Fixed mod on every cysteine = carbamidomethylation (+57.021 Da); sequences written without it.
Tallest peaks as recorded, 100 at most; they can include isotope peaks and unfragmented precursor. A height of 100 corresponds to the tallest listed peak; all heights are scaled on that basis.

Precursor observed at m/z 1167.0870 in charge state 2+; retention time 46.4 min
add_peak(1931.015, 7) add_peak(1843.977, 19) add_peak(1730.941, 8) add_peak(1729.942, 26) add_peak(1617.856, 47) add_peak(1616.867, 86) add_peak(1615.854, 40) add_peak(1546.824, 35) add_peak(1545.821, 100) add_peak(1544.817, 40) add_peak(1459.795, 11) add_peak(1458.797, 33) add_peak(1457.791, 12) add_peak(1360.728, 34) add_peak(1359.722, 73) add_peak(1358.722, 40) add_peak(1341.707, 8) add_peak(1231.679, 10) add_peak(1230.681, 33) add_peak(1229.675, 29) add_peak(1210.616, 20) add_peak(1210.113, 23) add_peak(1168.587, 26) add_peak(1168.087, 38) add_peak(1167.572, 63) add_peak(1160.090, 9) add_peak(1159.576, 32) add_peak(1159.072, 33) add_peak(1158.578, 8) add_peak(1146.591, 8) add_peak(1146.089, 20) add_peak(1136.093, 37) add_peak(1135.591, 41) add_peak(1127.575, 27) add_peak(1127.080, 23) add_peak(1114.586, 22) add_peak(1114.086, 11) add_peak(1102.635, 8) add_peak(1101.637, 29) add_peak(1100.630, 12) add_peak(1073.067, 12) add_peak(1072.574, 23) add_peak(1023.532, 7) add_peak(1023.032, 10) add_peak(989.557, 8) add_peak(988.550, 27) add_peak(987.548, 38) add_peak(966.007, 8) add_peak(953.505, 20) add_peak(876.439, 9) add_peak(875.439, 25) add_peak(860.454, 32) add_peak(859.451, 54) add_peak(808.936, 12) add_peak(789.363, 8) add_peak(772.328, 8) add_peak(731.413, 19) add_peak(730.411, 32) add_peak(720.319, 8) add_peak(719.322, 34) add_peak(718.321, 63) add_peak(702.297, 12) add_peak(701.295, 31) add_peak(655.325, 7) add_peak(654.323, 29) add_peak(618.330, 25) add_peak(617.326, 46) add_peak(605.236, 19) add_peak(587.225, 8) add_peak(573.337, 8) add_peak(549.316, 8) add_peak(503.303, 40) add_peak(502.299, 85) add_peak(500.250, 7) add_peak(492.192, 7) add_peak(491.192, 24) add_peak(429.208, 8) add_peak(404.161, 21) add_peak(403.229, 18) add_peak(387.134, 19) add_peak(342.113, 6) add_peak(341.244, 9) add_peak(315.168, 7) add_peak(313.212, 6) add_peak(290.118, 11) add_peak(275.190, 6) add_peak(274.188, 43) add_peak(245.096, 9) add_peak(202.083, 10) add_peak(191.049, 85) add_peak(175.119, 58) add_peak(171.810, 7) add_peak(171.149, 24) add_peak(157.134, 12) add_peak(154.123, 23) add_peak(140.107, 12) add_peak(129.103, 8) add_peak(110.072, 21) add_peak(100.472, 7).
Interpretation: [Carbamyl]-M[Oxidation]VNSNLASVEELKEIDVEVR
Assignment confidence: 0.90
Modified residues: carbamylation on the N-terminus and oxidation on M1 | Calculated monoisotopic mass: 2332.1580 Da | Source protein: Pyruvate dehydrogenase E1 component subunit alpha, somatic form, mitochondrial (Pdha1, P35486) | Taxon: Mus musculus | Precursor neutral mass: 2332.159 Da | Stretches of unproven order: none
What each peak is: 175.119 = y1 | 274.188 = y2 | 403.229 = y3 | 502.299 = y4 | 617.326 = y5 | 730.411 = y6 | 859.451 = y7 | 987.548 = y8 | 1100.630 = y9 | 1229.675 = y10 | 1358.722 = y11 | 1457.791 = y12 | 1544.817 = y13 | 1615.854 = y14 | 191.049 = b1 | 290.118 = b2 | 404.161 = b3 | 491.192 = b4 | 605.236 = b5 | 718.321 = b6 | 789.363 = b7 | 387.134 = b3-NH3 | 587.225 = b5-H2O | 654.323 = b6-CH4SO | 701.295 = b6-NH3 | 772.328 = b7-NH3 | 1158.578 = precursor-NH3^2 | 202.083 = int NS | 315.168 = int SNL | 429.208 = int NSNL | 275.190 = y2 isotope | 492.192 = b4 isotope | 503.303 = y4 isotope | 618.330 = y5 isotope | 655.325 = b6-CH4SO isotope | 702.297 = b6-NH3 isotope | 719.322 = b6 isotope | 720.319 = b6 2nd isotope | 731.413 = y6 isotope | 860.454 = y7 isotope | 988.550 = y8 isotope | 989.557 = y8 2nd isotope | 1230.681 = y10 isotope | 1231.679 = y10 2nd isotope

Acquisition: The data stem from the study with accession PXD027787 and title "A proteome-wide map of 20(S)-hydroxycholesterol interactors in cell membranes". The biological source of the sample is Mus musculus. The sample: strain: NIH3T3; material: cell lysate; extract: biotinylated 20(S)-hydroxycholesterol probe pulldown. Cleavage enzyme: trypsin. Fragmentation by HCD.